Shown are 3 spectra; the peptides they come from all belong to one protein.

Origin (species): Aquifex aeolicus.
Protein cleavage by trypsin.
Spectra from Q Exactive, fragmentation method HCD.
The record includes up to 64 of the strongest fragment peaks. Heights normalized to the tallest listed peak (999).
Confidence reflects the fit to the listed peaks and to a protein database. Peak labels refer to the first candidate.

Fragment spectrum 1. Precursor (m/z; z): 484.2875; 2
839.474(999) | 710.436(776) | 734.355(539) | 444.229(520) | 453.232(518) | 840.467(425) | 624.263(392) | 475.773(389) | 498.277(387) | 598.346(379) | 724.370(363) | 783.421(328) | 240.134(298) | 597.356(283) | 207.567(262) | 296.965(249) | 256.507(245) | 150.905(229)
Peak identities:
498.277: y4+
597.356: y5+
710.436: y6+
839.474: y7+
240.134: b2-H2O+
475.773: prec-NH3++
Matches:
* KEIVHSVR - secure, 99%

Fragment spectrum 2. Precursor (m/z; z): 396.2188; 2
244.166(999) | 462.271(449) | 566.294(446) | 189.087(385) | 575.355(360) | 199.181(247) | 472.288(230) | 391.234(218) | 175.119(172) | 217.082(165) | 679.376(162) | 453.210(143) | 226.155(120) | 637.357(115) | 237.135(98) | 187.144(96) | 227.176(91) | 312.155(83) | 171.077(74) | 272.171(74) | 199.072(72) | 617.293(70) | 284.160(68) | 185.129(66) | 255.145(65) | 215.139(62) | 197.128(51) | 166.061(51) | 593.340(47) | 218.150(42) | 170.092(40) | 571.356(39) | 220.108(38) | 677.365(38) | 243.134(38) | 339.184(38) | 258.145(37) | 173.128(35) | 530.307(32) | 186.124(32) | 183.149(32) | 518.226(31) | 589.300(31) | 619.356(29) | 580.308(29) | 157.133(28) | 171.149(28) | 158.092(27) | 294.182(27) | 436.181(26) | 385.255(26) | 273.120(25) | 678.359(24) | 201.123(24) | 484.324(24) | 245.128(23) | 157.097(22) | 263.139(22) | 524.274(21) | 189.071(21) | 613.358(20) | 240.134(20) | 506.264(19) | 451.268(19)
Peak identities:
244.166: y2+
391.234: y3+
462.271: y4+
575.355: y5+
217.082: b2+
226.155: y2-H2O+
199.072: b2-H2O+
312.155: b3-H2O+
189.087: a2+
157.133: IA-CO internal
185.129: IA internal
187.144: TI-CO internal
197.128: TI-H2O internal
215.139: TI internal
245.128: FP internal
Matches:
* DTIAFPK - secure, 99%

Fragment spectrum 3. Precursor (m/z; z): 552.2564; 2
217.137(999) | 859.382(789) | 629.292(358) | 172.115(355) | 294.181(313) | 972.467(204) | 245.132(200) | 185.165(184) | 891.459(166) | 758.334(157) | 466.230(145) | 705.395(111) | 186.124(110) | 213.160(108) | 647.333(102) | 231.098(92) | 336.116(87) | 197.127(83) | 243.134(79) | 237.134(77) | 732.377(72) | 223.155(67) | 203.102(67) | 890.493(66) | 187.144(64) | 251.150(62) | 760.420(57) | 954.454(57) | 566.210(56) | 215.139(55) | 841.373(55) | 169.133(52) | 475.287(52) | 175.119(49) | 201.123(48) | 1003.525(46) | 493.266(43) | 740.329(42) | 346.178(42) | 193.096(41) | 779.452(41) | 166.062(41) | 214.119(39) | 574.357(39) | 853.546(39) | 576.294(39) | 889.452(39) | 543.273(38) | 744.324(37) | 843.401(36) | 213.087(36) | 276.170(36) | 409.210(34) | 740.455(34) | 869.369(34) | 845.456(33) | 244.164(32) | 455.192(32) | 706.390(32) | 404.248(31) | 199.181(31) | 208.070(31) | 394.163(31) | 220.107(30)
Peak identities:
294.181: y2+
409.210: y3+
466.230: y4+
629.292: y5+
758.334: y6+
859.382: y7+
972.467: y8+
245.132: b2+
346.178: b3+
276.170: y2-H2O+
740.329: y6-H2O+
841.373: y7-H2O+
954.454: y8-H2O+
217.137: a2+
187.144: LT-CO internal
197.127: LT-H2O internal
203.102: TE-CO internal
213.087: TE-H2O internal
215.139: LT internal
231.098: TE internal
336.116: YGD internal
394.163: TEY internal
Matches:
* MLTEYGDFK - secure, 99%

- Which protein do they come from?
  Aspartate--tRNA(Asp/Asn) ligase (aspS, O67589).

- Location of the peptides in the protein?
  MLTEYGDFK (1-9), KEIVHSVR (481-488), DTIAFPK (568-574).

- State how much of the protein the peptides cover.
  In residues: 24 of 603, or 4%.